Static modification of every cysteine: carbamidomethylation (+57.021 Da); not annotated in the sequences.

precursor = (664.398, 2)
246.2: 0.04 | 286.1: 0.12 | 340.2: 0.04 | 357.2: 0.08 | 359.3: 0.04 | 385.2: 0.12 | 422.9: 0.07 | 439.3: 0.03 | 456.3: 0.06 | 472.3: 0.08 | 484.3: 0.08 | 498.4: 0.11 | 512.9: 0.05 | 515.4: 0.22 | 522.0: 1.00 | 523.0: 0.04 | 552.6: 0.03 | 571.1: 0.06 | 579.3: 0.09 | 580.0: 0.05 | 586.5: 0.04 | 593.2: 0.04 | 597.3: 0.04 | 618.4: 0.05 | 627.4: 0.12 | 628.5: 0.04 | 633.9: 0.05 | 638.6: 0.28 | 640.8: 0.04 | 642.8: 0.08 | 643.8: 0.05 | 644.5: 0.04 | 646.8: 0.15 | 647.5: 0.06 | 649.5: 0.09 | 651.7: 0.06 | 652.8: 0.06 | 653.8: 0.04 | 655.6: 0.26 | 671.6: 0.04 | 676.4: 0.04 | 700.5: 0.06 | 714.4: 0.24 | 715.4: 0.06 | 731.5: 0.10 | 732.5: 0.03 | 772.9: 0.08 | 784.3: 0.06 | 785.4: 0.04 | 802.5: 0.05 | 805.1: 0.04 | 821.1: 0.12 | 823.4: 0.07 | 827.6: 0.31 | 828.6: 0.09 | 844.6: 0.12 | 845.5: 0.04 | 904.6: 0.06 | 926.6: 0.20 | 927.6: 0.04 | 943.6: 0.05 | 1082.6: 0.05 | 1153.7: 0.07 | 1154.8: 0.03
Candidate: GIDVVLSELRAR (99%)
Mods: none
Elemental formula: C57H102N18O18
Monoisotopic mass: 1326.7619 Da
Share of listed intensity explained: 64%
Bond coverage: 8 of 11
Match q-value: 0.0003
Observed mass: 1326.781 Da
Interpreted peaks:
- 246.2: y2
- 286.1: b3
- 385.2: b4
- 422.9: y7^2
- 456.3: a5
- 472.3: y8^2
- 484.3: b5
- 498.4: y4-17
- 515.4: y4
- 522.0: y9^2
- 579.3: y10^2 or b6-18
- 597.3: b6
- 627.4: y5-17
- 628.5: y5-17 13C
- 644.5: y5
- 655.6: prec-18^2
- 714.4: y6-17
- 715.4: y6-17 13C
- 731.5: y6
- 732.5: y6 13C
- 827.6: y7-17
- 828.6: y7-17 13C
- 844.6: y7
- 845.5: y7 13C
- 926.6: b9 or y8-17
- 943.6: y8
- 1082.6: b10
- 1153.7: b11
- 1154.8: b11 13C

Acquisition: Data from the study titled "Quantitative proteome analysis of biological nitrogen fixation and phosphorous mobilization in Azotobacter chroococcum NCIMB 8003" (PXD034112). The sample: organism: Azotobacter chroococcum; strain: NCIMB 8003; material: cells. Proteins were subjected to digestion with trypsin. Instrument: Orbitrap Fusion (fragmentation by CID). Low-resolution MS/MS; allow 0.5 m/z on fragment masses.